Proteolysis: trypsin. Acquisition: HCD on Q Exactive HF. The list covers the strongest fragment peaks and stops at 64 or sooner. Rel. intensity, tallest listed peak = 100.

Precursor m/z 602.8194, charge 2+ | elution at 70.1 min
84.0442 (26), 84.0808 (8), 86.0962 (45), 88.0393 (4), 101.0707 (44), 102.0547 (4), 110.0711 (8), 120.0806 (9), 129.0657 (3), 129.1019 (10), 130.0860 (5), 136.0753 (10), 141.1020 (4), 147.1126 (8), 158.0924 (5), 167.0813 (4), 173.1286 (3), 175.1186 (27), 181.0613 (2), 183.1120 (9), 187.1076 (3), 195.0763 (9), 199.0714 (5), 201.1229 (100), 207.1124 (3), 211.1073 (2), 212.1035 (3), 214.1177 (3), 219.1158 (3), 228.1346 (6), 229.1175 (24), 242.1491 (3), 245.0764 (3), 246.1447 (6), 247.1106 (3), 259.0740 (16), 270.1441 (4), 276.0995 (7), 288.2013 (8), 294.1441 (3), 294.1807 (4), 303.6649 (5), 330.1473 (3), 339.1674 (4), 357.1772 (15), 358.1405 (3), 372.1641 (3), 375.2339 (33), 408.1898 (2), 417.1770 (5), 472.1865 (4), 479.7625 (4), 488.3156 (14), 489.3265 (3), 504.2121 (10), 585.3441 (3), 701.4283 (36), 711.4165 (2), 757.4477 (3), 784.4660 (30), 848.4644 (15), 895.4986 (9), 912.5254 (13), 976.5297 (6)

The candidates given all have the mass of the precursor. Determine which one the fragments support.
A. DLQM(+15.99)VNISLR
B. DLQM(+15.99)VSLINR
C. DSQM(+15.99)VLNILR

The peptide is DLQM(+15.99)VNISLR (A).

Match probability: 99%
Marked peaks:
immonium Q-NH3	84.0442
immonium L/I	86.0962
a1	88.0393
immonium Q	101.0707
y1-NH3	158.0924
y1	175.1186
a2	201.1229
b2-H2O	211.1073
internal VN	214.1177
internal M(+15.99)V-CO	219.1158
internal NI	228.1346
b2	229.1175
internal LQ	242.1491
internal M(+15.99)V	247.1106
internal QM(+15.99)	276.0995
y2	288.2013
b3-H2O	339.1674
b3	357.1772
y3	375.2339
y8-H2O^2	479.7625
y4	488.3156
b4	504.2121
y6	701.4283
y7-CH4SO	784.4660
y7	848.4644
y8-CH4SO	912.5254
y8	976.5297